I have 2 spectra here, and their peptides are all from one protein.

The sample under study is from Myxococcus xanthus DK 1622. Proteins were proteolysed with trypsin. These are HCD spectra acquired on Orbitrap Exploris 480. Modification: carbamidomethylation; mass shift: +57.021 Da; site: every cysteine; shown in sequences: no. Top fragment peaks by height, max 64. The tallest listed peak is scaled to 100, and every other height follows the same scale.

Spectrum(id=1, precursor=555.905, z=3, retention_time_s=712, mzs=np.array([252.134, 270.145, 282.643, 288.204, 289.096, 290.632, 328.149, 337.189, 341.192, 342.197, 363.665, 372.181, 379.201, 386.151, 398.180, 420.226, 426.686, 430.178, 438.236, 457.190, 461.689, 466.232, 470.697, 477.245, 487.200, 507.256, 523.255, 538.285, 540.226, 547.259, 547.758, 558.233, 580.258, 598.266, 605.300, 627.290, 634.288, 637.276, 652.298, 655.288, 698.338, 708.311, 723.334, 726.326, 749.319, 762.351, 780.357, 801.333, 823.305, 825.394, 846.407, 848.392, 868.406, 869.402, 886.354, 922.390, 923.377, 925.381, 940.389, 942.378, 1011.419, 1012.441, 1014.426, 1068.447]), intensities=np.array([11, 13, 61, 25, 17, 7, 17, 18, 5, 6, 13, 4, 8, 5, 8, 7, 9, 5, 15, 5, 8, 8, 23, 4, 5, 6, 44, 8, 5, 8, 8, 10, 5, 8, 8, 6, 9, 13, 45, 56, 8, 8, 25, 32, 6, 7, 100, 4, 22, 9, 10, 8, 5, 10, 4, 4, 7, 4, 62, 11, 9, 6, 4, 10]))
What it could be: {"PAPATCGACGAEGSMTK": "99%"}
Peak labels: internal PAT-H2O (252.134), internal PAT (270.145), internal CGA (289.096), b4+ (337.189), y3+ (379.201), b5-H2O+ (420.226), internal PATC (430.178), b5+ (438.236), y9-H2O++ (461.689), y4+ (466.232), y9++ (470.697), internal PATCG (487.200), y5+ (523.255), internal PATCGA (558.233), b6-H2O+ (580.258), b6+ (598.266), a7+ (627.290), y6-H2O+ (634.288), b7-H2O+ (637.276), y6+ (652.298), b7+ (655.288), b8-H2O+ (708.311), y7+ (723.334), b8+ (726.326), y8-H2O+ (762.351), y8+ (780.357), b9+ (886.354), y9+ (940.389), y10+ (1011.419), y11+ (1068.447)

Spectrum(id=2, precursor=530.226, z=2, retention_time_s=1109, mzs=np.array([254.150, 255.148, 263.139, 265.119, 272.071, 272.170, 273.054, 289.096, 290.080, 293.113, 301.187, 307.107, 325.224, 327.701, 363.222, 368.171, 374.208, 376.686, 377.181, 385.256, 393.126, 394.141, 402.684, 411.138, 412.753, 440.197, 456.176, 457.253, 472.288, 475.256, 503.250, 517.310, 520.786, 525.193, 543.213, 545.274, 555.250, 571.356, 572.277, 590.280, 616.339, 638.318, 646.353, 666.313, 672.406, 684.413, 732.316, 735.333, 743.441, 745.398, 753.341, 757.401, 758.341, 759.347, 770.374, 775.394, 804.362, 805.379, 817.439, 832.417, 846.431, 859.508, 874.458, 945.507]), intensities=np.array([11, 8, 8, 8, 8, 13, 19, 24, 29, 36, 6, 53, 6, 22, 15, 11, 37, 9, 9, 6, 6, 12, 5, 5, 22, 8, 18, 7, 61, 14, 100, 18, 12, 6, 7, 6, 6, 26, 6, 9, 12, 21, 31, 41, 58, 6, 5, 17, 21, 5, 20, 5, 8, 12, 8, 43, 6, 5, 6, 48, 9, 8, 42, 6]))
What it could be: {"PIYEYSCQ": "90%"}
Peak labels: y2-H2O+ (289.096), y2-NH3+ (290.080), y2+ (307.107), b3+ (374.208), y3+ (394.141), internal YEY (456.176), a4+ (475.256), b4+ (503.250), internal YEYS (543.213), a5+ (638.318), b5+ (666.313), b6-H2O+ (735.333), b6+ (753.341)

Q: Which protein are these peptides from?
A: Regulatory protein, FmdB family (MXAN_3699, Q1D637).

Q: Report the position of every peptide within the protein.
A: PIYEYSCQ (2-9), PAPATCGACGAEGSMTK (24-40).

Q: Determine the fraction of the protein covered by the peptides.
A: 25 of 105 residues (24%).